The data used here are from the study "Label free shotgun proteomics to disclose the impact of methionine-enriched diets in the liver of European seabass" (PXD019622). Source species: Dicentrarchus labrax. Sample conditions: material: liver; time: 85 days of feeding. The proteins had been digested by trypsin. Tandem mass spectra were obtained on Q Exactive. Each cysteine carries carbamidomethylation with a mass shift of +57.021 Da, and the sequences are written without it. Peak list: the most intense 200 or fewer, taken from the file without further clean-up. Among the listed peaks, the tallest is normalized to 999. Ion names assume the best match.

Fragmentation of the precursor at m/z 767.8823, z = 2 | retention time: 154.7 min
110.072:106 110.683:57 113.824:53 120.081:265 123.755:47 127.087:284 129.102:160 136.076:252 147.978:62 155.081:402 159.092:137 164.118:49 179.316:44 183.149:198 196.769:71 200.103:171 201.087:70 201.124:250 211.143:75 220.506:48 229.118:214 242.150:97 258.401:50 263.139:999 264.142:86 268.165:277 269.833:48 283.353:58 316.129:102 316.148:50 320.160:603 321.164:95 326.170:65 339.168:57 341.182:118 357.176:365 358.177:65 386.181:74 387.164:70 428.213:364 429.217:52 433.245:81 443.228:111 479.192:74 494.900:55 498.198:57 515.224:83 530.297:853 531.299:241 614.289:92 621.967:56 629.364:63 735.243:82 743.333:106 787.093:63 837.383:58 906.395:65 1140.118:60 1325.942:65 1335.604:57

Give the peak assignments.
263.139 y2 +PF; 320.160 y3 +G; 433.245 y4 +L; 530.297 y5 +P; 629.364 y6 +V; 229.118 b2 +DI; 357.176 b3 +Q; 428.213 b4 +A; 614.289 b5 +W; 743.333 b6 +E; 906.395 b7 +Y; 339.168 b3-H2O; 201.124 a2; 127.087 int GP-CO; 155.081 int GP; 183.149 int PL-CO; 200.103 int QA; 211.143 int PL; 242.150 int IQ; 268.165 int PLG; 316.129 int WE; 386.181 int QAW; 387.164 int AWE; 479.192 int WEY; 515.224 int QAWE; 120.081 imm(F); 136.076 imm(Y); 159.092 imm(W); 264.142 y2 isotope; 321.164 y3 isotope; 358.177 b3 isotope; 429.217 b4 isotope; 531.299 y5 isotope

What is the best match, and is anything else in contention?
DIQAWEYVPLGPF
Posterior probability: 99%

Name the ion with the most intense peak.
The annotation at m/z 263.139 is y2, which stands for the last 2 residues (PF), charge 1+.

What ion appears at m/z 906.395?
m/z 906.395 is b7: the first 7 residues (DIQAWEY), charge 1+.